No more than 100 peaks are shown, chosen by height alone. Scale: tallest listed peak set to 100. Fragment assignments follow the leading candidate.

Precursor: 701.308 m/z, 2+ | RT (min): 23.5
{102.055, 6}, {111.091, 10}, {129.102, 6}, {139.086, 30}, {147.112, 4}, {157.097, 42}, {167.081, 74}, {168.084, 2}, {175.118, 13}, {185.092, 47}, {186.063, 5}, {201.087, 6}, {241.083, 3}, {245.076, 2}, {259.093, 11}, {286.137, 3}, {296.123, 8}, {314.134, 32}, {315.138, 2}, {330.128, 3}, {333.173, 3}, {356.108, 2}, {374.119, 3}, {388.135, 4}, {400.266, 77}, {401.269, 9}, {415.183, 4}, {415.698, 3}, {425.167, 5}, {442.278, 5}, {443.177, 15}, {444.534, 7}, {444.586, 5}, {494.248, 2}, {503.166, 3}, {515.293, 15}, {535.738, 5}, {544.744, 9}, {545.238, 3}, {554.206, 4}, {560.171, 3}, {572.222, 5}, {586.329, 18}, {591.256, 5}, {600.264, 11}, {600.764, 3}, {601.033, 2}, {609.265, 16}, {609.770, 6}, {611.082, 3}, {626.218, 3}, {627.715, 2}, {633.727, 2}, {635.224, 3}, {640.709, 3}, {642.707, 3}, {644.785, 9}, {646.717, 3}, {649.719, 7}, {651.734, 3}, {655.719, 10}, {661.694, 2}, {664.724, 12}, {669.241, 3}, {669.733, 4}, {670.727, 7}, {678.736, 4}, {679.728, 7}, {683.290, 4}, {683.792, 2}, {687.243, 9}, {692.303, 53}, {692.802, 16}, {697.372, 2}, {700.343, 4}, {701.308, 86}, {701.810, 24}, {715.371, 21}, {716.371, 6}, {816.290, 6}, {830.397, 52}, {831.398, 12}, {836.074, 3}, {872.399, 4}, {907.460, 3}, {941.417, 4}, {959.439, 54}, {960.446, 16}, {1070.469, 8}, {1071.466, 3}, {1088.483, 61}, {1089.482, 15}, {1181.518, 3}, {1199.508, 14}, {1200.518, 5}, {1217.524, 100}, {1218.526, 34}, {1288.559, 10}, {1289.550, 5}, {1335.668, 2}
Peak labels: 175.118 y1; 400.266 y3; 515.293 y4; 586.329 y5; 715.371 y6; 830.397 y7; 415.698 y7^2; 959.439 y8; 1088.483 y9; 544.744 y9^2; 1217.524 y10; 609.265 y10^2; 1288.559 y11; 644.785 y11^2; 185.092 b2; 314.134 b3; 443.177 b4; 572.222 b5; 687.243 b6; 816.290 b7; 1070.469 y9-18; 535.738 y9-18^2; 1199.508 y10-18; 600.264 y10-18^2; 167.081 b2-18; 296.123 b3-18; 425.167 b4-18; 554.206 b5-18; 157.097 a2; 286.137 a3; 415.183 a4; 692.303 parent-18^2; 701.308 parent^2; 201.087 int. AE; 241.083 int. EE-18; 245.076 int. ED; 259.093 int. EE; 330.128 int. AEE; 356.108 int. EED-18; 374.119 int. EED; 388.135 int. EEE; 102.055 imm. E; 168.084 b2-18+i; 315.138 b3+i; 401.269 y3+i; 600.764 y10-18^2+i; 609.770 y10^2+i; 692.802 parent-18^2+i; 701.810 parent^2+i; 716.371 y6+i; 831.398 y7+i; 960.446 y8+i; 1071.466 y9-18+i; 1089.482 y9+i; 1200.518 y10-18+i; 1218.526 y10+i
Peptide: (ac)-AAEEEDEADPKR (99%)
Modified residues: acetylation on the N-terminus
Calculated monoisotopic mass: 1400.6056 Da
Explained intensity: 84%
Protein's organism: Homo sapiens
Observed mass: 1400.601 Da
Residues whose order the peaks leave open: P10-K11

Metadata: The sample under study is from Homo sapiens. Proteins were proteolysed with trypsin. Fragmented using HCD.